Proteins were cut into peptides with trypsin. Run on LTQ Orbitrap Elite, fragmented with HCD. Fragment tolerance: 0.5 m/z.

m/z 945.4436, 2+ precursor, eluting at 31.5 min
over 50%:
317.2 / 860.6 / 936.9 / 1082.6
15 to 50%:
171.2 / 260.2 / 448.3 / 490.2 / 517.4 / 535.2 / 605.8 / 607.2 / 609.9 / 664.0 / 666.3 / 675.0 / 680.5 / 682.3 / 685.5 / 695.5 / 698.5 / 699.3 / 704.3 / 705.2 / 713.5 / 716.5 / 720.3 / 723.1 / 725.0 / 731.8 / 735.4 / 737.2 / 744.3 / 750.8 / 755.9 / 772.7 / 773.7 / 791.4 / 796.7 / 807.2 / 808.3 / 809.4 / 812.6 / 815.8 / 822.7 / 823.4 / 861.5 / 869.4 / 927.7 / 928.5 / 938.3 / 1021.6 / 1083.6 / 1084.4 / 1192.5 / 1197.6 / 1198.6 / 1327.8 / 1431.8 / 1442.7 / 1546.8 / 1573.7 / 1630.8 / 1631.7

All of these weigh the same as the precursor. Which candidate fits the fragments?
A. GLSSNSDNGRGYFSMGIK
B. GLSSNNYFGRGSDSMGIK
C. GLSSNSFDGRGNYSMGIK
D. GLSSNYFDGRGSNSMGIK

C = GLSSNSFDGRGNYSMGIK. For the b and y ions, the match counts are 14 for A, 14 for B, 21 for C and 13 for D.

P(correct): 0.99
Assigned peaks: 860.6 (y_16(2+)); 317.2 (y_3); 1082.6 (y_10); 1083.6 (y_10 iso1); 808.3 (b_8); 448.3 (y_4); 1630.8 (b_16); 791.4 (b_8-NH3); 815.8 (b_16(2+)); 260.2 (y_2); 869.4 (y_8); 1631.7 (b_16 iso1); 1431.8 (y_13); 1442.7 (b_14); 535.2 (y_5); 809.4 (b_8 iso1); 1573.7 (b_15); 1021.6 (b_10); 1197.6 (y_11); 716.5 (y_13(2+)); 664.0 (y_12-H2O(2+)); 171.2 (b_2); 1192.5 (b_12)